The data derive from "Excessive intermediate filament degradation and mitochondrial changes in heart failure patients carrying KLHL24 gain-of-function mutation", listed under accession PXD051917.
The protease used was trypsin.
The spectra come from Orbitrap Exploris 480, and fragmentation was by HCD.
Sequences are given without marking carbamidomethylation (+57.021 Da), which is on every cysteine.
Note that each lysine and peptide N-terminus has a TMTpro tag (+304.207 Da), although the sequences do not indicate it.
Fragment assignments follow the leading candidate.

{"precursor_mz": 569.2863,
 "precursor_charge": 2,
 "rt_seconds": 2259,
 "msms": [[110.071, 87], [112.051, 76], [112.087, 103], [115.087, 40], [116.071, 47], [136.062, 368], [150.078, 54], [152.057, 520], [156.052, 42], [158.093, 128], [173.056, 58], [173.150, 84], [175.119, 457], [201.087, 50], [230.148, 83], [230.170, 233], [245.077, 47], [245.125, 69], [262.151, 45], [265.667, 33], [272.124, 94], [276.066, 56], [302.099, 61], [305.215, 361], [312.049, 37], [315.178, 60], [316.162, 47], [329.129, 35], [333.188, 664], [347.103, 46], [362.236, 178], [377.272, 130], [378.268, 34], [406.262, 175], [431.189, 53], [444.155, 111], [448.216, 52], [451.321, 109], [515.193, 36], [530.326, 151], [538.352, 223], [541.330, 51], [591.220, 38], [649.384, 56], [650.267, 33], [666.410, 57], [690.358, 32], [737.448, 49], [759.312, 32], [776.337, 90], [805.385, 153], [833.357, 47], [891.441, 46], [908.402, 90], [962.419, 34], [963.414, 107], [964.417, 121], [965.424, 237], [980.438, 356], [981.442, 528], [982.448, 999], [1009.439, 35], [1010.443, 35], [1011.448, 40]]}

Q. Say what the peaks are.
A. 112.087 = R-NH3 immonium, 158.093 = y1-NH3, 175.119 = y1, 245.125 = y2-NH3, 262.151 = y2, 305.215 = whole tag, 315.178 = y3-H2O, 316.162 = y3-NH3, 329.129 = internal-PAC, 333.188 = y3, 347.103 = internal-ACD, 362.236 = b1, 431.189 = y4-NH3, 444.155 = internal-PACD, 448.216 = y4, 515.193 = internal-PACDA, 530.326 = b3, 591.220 = y5-NH3, 690.358 = b4, 759.312 = y7-NH3, 776.337 = y7, 805.385 = b5

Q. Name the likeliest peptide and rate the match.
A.
#1 GPACDASR (99%)

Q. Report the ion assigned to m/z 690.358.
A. It is b4 at m/z 690.358: the first 4 residues (GPAC), charge 1+.